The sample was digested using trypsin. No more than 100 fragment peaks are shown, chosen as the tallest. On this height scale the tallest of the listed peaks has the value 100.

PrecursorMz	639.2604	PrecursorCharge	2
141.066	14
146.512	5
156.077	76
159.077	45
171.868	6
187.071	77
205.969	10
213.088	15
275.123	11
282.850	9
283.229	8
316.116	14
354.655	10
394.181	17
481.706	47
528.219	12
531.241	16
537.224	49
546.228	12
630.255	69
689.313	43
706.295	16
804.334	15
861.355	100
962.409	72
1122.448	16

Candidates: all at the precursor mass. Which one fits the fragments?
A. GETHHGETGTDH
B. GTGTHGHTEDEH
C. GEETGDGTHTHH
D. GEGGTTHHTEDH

It's C: GEETGDGTHTHH.

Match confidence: high, 99%
Interpreted peaks:
156.077,y1
394.181,y3
531.241,y4
689.313,y6
804.334,y7
861.355,y8
962.409,y9
481.706,y9(2+)
546.228,y10(2+)
187.071,b2
316.116,b3
1122.448,b11
275.123,y2-18
537.224,y10-18(2+)
159.077,a2
630.255,p-18(2+)